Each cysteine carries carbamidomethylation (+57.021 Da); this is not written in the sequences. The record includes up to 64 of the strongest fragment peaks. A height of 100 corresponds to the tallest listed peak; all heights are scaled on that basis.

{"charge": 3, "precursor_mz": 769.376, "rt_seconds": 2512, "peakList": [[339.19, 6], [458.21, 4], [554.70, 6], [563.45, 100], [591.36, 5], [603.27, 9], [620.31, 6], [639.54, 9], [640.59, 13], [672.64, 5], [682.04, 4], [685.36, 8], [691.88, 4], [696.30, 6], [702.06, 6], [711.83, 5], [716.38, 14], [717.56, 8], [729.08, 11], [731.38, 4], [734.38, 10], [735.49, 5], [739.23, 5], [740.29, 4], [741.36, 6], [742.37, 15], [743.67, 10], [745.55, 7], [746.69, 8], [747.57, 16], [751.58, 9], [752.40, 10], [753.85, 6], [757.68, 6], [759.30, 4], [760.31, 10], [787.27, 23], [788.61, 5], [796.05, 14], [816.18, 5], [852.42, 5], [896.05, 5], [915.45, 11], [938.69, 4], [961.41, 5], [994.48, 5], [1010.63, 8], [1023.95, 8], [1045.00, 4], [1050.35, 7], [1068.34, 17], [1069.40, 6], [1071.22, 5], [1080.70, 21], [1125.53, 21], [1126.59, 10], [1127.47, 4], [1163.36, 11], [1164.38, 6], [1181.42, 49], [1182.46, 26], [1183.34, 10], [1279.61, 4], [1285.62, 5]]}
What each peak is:
m/z 603.27: y5
m/z 716.38: y6
m/z 915.45: y8
m/z 458.21: y8²⁺
m/z 1125.53: y10
m/z 563.45: y10²⁺
m/z 742.37: y13²⁺
m/z 1068.34: b9
m/z 1181.42: b10
m/z 591.36: b10²⁺
m/z 639.54: b11²⁺
m/z 696.30: b12²⁺
m/z 760.31: b13²⁺
m/z 796.05: b14²⁺
m/z 852.42: b15²⁺
m/z 1023.95: b18²⁺
m/z 1080.70: b19²⁺
m/z 1050.35: b9-H2O
m/z 1163.36: b10-H2O
m/z 717.56: y6 isotope
m/z 1069.40: b9 isotope
m/z 1126.59: y10 isotope
m/z 1164.38: b10-H2O isotope
m/z 1182.46: b10 isotope
Best candidate: AFTDEEMDEIPLQAIDDIIK
Estimated confidence: fairly high
Could also be: none in contention
Mods: none
Calculated mass: 2305.1035 Da
Share of listed intensity explained: 59%
Protein match: Uncharacterized protein (B2M23_05385, A0AAC9W2L2)
Position in protein: 69-88
Taxon: Eubacterium limosum
Measured neutral mass: 2305.106 Da

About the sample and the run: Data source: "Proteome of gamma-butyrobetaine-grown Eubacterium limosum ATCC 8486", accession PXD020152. The sample material stems from Eubacterium limosum. Experimental condition: strain: ATCC 8486; genome: CP019962.1; material: cells; treatment: gamma-butyrobetaine as growth substrate; dose: 50 mM; medium: defined anaerobic low salt medium. The digest was prepared with trypsin. Recorded on Orbitrap Fusion. Fragment m/z values are accurate only to about 0.5.